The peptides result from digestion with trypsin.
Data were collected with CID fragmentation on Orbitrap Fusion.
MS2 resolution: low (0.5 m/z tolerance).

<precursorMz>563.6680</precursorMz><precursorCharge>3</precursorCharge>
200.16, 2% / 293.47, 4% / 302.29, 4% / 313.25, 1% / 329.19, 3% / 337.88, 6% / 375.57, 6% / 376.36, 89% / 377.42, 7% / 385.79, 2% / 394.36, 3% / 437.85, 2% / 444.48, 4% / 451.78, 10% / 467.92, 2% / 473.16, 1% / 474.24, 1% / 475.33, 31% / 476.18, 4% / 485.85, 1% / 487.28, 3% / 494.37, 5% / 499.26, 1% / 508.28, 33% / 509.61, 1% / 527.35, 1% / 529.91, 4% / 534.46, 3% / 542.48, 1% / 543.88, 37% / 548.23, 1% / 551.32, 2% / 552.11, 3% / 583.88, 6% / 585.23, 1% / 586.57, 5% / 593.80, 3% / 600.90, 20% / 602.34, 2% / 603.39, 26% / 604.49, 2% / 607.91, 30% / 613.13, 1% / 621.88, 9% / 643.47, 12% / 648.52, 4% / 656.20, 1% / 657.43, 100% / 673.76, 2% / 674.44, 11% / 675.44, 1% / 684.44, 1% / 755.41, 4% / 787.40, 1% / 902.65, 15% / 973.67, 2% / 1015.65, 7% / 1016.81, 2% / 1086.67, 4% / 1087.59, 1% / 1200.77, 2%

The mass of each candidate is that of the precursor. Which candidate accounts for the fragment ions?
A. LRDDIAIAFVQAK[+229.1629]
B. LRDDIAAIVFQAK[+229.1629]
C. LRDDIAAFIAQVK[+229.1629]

Choose C, LRDDIAAFIAQVK[+229.1629]. Compare the matched b and y ions: 9 for A, 7 for B and 20 for C.

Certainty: 99%
Peaks accounted for:
| m/z | ion |
|---|---|
| 302.29 | y(3)++ |
| 337.88 | y(4)++ |
| 376.36 | y(1) |
| 377.42 | y(1) M+1 |
| 394.36 | y(5)++ |
| 451.78 | b(8)++ |
| 467.92 | y(6)++ |
| 475.33 | y(2) |
| 476.18 | y(2) M+1 |
| 508.28 | b(9)++ |
| 543.88 | b(10)++ |
| 603.39 | y(3) |
| 604.49 | y(3) M+1 |
| 607.91 | b(11)++ |
| 648.52 | b(12)-H2O++ |
| 657.43 | b(12)++ |
| 674.44 | y(4) |
| 675.44 | y(4) M+1 |
| 755.41 | b(7) |
| 902.65 | b(8) |
| 1015.65 | b(9) |
| 1016.81 | b(9) M+1 |
| 1086.67 | b(10) |
| 1087.59 | b(10) M+1 |